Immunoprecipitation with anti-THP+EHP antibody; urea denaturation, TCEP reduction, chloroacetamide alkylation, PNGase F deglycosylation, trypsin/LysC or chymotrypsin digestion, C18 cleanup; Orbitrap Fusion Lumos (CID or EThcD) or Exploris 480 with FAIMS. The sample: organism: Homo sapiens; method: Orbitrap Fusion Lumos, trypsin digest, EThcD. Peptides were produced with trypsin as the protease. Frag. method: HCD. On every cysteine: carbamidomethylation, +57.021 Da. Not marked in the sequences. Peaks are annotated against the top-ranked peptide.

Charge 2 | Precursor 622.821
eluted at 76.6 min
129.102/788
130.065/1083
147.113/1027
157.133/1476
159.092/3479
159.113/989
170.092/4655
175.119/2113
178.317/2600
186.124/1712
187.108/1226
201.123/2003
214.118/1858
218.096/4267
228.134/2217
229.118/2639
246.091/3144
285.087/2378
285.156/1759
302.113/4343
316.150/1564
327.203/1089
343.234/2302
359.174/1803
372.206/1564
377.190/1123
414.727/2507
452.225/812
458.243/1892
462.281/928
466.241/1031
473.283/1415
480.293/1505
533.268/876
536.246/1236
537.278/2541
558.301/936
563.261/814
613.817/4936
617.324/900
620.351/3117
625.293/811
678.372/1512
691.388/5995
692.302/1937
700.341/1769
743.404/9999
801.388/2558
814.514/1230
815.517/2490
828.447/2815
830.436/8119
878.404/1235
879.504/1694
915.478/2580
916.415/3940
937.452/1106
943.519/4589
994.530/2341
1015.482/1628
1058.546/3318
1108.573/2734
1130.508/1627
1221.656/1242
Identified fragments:
y6	743.404
y7	830.436
prec-H2O++	613.817
y8	943.519
b2	302.113
imm(W)	159.092
y9	1058.546
y1	175.119
int DIS	316.150
y6++	372.206
y4	533.268
Ranked matches:
- WDISPLEQTR	75%
- WDISPIEQTR	25%
I/L variants: identical fragment masses.
Neutral mass: 1243.627 Da